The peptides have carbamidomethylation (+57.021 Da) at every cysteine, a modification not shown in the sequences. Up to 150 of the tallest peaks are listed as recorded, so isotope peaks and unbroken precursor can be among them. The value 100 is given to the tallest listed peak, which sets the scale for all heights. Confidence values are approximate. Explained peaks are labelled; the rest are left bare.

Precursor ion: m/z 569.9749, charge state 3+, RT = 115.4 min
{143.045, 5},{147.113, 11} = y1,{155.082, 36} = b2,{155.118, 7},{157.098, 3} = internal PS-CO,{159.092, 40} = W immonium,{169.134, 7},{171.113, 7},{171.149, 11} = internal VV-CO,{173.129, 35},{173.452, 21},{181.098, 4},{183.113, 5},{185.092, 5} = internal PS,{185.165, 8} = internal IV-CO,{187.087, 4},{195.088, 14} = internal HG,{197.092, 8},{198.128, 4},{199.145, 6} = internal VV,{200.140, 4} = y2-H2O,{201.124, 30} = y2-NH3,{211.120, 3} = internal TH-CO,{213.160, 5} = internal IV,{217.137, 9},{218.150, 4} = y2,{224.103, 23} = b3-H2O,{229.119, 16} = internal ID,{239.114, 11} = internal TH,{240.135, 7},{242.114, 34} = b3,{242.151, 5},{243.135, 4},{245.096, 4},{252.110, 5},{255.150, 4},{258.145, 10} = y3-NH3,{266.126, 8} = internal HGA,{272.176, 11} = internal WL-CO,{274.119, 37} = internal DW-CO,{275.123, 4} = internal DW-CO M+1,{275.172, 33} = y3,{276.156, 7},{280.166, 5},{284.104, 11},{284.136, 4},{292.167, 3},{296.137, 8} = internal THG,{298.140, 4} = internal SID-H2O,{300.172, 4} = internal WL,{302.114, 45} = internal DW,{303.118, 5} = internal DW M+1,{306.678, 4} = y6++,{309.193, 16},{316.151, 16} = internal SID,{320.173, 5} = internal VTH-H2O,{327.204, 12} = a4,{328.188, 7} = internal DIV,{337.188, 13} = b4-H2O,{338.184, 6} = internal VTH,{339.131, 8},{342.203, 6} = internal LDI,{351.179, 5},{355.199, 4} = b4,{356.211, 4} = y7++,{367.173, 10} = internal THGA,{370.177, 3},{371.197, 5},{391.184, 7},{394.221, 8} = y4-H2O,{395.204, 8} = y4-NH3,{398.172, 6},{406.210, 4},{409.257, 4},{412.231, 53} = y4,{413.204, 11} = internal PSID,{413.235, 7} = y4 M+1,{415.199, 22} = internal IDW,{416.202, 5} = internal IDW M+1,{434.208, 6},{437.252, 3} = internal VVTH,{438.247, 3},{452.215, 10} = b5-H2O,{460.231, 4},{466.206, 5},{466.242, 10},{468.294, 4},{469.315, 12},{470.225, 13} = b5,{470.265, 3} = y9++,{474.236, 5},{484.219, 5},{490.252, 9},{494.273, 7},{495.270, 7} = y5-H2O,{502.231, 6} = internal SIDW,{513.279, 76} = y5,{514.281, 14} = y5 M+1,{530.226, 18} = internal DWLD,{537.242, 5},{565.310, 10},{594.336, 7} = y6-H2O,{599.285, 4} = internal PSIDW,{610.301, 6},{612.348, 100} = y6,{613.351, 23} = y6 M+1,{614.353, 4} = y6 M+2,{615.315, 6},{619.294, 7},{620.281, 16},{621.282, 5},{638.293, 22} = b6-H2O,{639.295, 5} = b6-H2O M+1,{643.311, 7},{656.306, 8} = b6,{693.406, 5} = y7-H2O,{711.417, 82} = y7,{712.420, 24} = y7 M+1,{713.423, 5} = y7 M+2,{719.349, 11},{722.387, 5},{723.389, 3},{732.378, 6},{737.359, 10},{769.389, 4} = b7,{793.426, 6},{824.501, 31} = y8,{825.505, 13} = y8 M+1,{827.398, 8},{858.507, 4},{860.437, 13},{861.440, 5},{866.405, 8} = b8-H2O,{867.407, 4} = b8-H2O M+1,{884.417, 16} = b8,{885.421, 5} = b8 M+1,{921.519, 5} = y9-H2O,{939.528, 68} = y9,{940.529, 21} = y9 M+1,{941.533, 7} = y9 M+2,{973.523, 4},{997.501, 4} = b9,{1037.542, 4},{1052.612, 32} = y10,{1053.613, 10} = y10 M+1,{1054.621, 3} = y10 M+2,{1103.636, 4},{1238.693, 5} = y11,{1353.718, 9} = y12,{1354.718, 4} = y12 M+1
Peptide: GPSIDWLDIVVTHGAK
Match confidence: high
Alternatives: none close
Formula: C78H122N20O23; Precursor error: +2.2 ppm; Backbone bonds with an ion: 14 of 15; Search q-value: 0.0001; Protein: RelA/SpoT family protein (relA, D5RBD6); Species: Fusobacterium nucleatum; Measured neutral mass: 1706.903 Da; Order taken from the database: G1-P2
Looks chimeric with: GGHVDATVLGALEVDEK/3 at m/z 570.63, with 252.110 -> b3 | 276.156 -> y2 | 351.179 -> b4 | 391.184 -> y3 | 466.206 -> b5 | 490.252 -> y4 | 537.242 -> b6 | 619.294 -> y5 | 732.378 -> y6 | 737.359 -> b8 | 860.437 -> y8 | 973.523 -> y9

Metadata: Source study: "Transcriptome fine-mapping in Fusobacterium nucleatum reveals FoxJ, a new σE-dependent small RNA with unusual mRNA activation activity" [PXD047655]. Origin (species): Fusobacterium nucleatum subsp. nucleatum ATCC 23726. The sample was digested using trypsin. The instrument in this experiment was Orbitrap Fusion; ions were fragmented by HCD.